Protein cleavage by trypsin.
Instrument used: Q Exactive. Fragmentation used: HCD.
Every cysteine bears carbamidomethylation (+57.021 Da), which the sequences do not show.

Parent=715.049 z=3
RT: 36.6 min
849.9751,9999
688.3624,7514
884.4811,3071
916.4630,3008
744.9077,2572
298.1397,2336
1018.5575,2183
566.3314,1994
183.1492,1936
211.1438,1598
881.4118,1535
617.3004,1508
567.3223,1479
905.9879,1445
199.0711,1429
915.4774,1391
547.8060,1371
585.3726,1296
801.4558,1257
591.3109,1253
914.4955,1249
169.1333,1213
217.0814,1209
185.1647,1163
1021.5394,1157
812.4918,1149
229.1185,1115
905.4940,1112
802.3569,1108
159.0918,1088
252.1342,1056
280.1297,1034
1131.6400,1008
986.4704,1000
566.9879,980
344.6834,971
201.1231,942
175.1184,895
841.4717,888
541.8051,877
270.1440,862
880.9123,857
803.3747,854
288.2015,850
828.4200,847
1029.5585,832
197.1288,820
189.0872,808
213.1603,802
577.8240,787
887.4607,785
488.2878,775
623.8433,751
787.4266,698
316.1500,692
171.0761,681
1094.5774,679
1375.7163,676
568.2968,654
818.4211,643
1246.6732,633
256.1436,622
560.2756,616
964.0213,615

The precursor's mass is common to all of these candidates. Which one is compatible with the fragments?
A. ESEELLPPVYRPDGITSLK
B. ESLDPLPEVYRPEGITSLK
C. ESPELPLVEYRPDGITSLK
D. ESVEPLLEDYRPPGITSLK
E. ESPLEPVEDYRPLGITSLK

ESVEPLLEDYRPPGITSLK, choice D.

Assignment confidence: 0.99
What each peak is:
int(PL-CO) 183.1492
a2 189.0872
b2-H2O 199.0711
int(SL) 201.1231
int(PL) 211.1438
b2 217.0814
int(VE) 229.1185
int(PPG) 252.1342
b3-H2O 298.1397
b3 316.1500
y10++ 566.3314
int(PLLED) 568.2968
y11++ 623.8433
y12++ 688.3624
y13++ 744.9077
y14++ 801.4558
y8 812.4918
y15-NH3++ 841.4717
y15++ 849.9751
y16-H2O++ 905.4940
y16-NH3++ 905.9879
y16++ 914.4955
y17++ 964.0213
y10 1131.6400
y11 1246.6732
y12 1375.7163